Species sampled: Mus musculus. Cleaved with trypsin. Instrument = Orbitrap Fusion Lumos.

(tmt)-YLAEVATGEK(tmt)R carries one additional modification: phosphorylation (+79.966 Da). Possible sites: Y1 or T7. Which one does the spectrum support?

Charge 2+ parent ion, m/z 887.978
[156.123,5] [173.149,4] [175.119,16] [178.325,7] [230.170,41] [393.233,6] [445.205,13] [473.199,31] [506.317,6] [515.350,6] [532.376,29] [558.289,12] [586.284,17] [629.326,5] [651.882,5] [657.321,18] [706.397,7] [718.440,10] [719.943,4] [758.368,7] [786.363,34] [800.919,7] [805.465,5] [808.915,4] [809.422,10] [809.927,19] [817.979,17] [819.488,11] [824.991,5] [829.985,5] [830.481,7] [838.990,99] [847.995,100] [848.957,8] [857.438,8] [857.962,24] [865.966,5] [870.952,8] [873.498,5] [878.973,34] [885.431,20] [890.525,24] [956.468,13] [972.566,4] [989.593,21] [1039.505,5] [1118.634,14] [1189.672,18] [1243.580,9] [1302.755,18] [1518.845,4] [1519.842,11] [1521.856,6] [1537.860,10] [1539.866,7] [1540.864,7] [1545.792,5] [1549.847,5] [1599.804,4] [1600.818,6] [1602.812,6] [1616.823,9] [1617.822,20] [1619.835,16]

The residue carrying it is Y1: (tmt)-Y(ph)LAEVATGEK(tmt)R. Putting the modification on Y1 matches b1 at 473.199, b4 at 786.363 and y6 at 890.525; putting it on T7 does not.

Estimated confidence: very high
Fragment matches: 175.119 (y1 +R) | 532.376 (y2 +K(tmt)) | 718.440 (y4 +GE) | 819.488 (y5 +T) | 890.525 (y6 +A) | 989.593 (y7 +V) | 1118.634 (y8 +E) | 1189.672 (y9 +A) | 1302.755 (y10 +L) | 651.882 (y10^2+) | 473.199 (b1 +(tmt)-Y(ph)) | 586.284 (b2 +L) | 657.321 (b3 +A) | 786.363 (b4 +E) | 885.431 (b5 +V) | 956.468 (b6 +A) | 1243.580 (b9 +TGE) | 800.919 (b10^2+ +K(tmt)) | 515.350 (y2-17) | 873.498 (y6-17) | 972.566 (y7-17) | 1039.505 (b7-18) | 445.205 (a1) | 558.289 (a2) | 629.326 (a3) | 758.368 (a4) | 857.438 (a5) | 838.990 (p-98^2+) | 878.973 (p-18^2+) | 230.170 (intact tag)